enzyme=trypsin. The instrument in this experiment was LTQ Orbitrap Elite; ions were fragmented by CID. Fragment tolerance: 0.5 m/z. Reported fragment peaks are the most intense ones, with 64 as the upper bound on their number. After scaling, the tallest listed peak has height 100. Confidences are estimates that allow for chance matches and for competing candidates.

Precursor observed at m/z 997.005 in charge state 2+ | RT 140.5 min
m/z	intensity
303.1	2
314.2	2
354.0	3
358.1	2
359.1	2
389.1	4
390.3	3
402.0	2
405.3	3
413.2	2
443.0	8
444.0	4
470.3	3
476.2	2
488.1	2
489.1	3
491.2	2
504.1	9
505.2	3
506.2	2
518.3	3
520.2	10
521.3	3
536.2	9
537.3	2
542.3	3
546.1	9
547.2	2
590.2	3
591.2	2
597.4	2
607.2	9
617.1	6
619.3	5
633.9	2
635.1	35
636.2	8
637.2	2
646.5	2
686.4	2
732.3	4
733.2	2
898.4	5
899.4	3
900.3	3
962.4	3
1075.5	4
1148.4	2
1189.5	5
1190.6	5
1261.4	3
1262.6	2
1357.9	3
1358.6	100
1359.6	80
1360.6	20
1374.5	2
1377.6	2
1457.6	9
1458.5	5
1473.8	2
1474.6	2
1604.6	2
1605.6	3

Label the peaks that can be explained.
b4+ at 389.1, b5-H2O+ at 518.3, y5+ at 520.2, y5+ M+1 at 521.3, b5+ at 536.2, b5+ M+1 at 537.3, a6+ at 607.2, b6-H2O+ at 617.1, y6+ at 619.3, b6+ at 635.1, b6+ M+1 at 636.2, y9+ at 962.4, y10+ at 1075.5, b12+ at 1261.4, b12+ M+1 at 1262.6, y13+ at 1358.6, y13+ M+1 at 1359.6, b13+ at 1374.5, y14+ at 1457.6, y14+ M+1 at 1458.5, b14+ at 1473.8, y15+ at 1604.6

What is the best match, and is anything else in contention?
MGAEFVPADLTELVSSQAK 0.99

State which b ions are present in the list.
b4, b5, b6, b12, b13 and b14.

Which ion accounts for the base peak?
Peak m/z 1358.6 -> y13+: the last 13 residues (PADLTELVSSQAK), charge 1+.

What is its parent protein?
Uncharacterized protein YbjS (ybjS, P75821), residues 43 to 61.